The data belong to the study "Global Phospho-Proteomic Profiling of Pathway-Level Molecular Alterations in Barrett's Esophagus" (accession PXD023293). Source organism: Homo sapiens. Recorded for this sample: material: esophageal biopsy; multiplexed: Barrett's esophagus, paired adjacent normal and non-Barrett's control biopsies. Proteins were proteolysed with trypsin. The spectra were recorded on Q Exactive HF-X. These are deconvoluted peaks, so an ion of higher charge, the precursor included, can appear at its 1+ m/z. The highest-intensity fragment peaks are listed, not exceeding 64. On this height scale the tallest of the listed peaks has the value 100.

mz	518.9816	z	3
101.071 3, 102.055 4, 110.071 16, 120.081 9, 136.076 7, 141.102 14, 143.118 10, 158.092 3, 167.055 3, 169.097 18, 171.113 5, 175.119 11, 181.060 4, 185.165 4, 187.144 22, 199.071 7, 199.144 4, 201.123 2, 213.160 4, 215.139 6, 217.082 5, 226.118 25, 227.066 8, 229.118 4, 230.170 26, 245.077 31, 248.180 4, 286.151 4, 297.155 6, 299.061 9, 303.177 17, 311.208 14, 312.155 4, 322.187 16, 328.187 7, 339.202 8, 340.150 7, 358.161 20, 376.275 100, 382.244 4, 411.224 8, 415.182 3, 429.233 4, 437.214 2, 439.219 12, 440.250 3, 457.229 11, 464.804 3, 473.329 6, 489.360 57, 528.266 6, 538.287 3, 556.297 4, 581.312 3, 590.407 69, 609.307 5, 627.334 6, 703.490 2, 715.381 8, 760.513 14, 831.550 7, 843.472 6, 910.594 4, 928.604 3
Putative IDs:
1) EDLVVAPAGITLK[TMT6plex] - 99%
Modifications: a TMT 6/10/11-plex tag on K13 | Formula: C68[13C]4H124N15[15N]O21 | Precursor error: -0.1 ppm | Intensity explained: 75% | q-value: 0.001 | Protein: Inosine-5'-monophosphate dehydrogenase 2 (IMPDH2, P12268) | Residues: 183-195 | Organism: Homo sapiens | Measured neutral mass: 1553.923 Da | Stretches of unproven order: E1-D2
What each peak is: 376.28 -> y1 | 590.41 -> y3 | 489.36 -> y2 | 245.08 -> b2 | 230.17 -> cleaved tag | 226.12 -> internal-PAG | 187.14 -> internal-IT-CO | 358.16 -> b3 | 169.10 -> internal-AP | 760.51 -> y5 | 141.10 -> internal-AP-CO | 439.22 -> b4-H2O | 457.23 -> b4 | 143.12 -> internal-VA-CO | 227.07 -> b2-H2O | 339.20 -> internal-VAPA | 831.55 -> y6 | 340.15 -> b3-H2O | 328.19 -> internal-DLV | 297.16 -> internal-APAG | 627.33 -> b6 | 215.14 -> internal-IT | 217.08 -> a2 | 171.11 -> internal-VA | 199.14 -> internal-VV | 102.06 -> a1 | 910.59 -> y7-H2O | 185.17 -> internal-LV-CO | 556.30 -> b5 | 213.16 -> internal-LV | 229.12 -> internal-DL | 429.23 -> a4 | 538.29 -> b5-H2O | 928.60 -> y7 | 440.25 -> internal-PAGIT | 464.80 -> y7^2+ | 201.12 -> internal-DL-CO | 703.49 -> y4